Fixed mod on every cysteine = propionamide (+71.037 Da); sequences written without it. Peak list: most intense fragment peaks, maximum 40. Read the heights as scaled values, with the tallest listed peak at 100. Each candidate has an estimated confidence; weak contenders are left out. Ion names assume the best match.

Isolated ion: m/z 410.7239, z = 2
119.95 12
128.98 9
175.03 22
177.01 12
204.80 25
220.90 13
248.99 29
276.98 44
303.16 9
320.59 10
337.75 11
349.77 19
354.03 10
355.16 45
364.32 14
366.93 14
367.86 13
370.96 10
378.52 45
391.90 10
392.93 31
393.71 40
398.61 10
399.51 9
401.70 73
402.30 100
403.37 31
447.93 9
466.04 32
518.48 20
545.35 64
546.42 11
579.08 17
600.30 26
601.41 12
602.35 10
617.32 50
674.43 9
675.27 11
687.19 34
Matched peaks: y2 +SD at 220.90, y5 +SGT at 466.04, y6 +L at 579.08, b3 +KLL at 355.16, b6 +SGT at 600.30, b7 +S at 687.19, p-H2O(2+) at 401.70, b6 13C at 601.41
ID: KLLSGTSD
How sure: 95%
Calculated mass: 819.4338 Da; Precursor mass error: -0.7 ppm; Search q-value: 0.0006; Protein: Aminotransferase class I/II-fold pyridoxal phosphate-dependent enzyme (Defa_27910, A0ABQ0EBW8); Protein positions: 386-393; Species: Desulfovibrio falkowii; Precursor neutral mass: 819.433 Da; Order taken from the database: K1-L2, S4-T6

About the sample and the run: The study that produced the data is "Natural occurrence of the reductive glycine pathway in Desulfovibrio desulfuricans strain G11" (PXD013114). Derived from Desulfovibrio falkowii. Experimental condition: strain: G11 (DSM 7057); material: cells; medium: heterotrophic (acetate/H2/CO2/sulphate); time: late exponential phase. Digestion protease: trypsin. Run on LTQ Orbitrap, fragmented with CID. Expect fragment mass errors of up to 0.5 m/z.